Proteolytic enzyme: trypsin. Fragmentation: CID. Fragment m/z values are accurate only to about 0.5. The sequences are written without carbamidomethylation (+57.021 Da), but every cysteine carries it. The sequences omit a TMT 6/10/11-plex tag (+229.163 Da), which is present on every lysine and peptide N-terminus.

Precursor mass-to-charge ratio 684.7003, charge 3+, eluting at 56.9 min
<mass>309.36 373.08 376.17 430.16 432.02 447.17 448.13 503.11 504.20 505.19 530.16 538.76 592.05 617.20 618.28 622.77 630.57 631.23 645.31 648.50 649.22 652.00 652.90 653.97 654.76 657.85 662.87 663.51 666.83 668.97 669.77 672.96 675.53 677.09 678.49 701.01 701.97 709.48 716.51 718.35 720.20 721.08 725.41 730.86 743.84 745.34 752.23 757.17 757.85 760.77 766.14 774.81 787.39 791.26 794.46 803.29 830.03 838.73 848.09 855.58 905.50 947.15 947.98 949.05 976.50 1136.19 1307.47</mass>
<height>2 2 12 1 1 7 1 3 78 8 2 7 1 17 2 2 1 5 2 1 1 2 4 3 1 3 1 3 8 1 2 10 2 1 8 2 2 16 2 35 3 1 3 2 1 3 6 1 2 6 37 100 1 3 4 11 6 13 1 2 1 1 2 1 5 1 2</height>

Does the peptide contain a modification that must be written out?
Yes, the peptide has oxidation on M6.

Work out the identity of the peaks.
y1 +K: 376.17
y3 +IQ: 617.20
y12^2: 803.29
b2 +CG: 447.17
b13^2: 838.73
y12-H2O^2: 794.46
b10-H2O^2: 652.90
b13-H2O^2: 830.03
y2 or b3: 504.20
b11-H2O^2 or y10-NH3^2: 709.48
b11^2 or y10^2: 718.35
b12-H2O^2 or y11-H2O^2: 766.14
y11^2 or b12^2: 774.81
parent-H2O^3: 678.49
b2+i: 448.13

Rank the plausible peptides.
CGGNEM(+15.99)DSLLIIQK [98%]